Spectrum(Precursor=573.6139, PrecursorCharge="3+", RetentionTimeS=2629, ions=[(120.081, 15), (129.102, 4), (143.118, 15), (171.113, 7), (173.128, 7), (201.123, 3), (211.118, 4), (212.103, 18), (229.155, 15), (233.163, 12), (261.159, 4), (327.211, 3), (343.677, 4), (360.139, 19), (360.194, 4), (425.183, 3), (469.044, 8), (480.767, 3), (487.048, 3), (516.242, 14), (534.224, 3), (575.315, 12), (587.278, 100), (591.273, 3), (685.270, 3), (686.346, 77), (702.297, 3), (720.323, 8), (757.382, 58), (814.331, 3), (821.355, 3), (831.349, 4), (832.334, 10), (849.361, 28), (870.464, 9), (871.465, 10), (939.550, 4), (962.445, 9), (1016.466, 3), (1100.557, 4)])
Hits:
  FLNDTEELAVARPED: confident
Modified residues: none
Monoisotopic mass: 1717.8159 Da
Mass error: +2.3 ppm
Cleavages seen: 9 of 14
Stretches of unproven order: F1-L2, N3-T5, P13-D15
Ion assignments: 120.081 = imm. F | 143.118 = internal AV-CO | 171.113 = internal AV | 233.163 = a2 | 261.159 = b2 | 327.211 = internal VAR | 343.677 = y6^2 | 360.139 = y3 | 516.242 = y4 | 587.278 = y5 | 591.273 = b5 | 686.346 = y6 | 720.323 = b6 | 757.382 = y7 | 831.349 = b7-H2O | 832.334 = b7-NH3 | 849.361 = b7 | 870.464 = y8 | 962.445 = b8 | 1016.466 = b9-NH3

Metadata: Sampled organism(s): Homo sapiens. Fragmentation = HCD.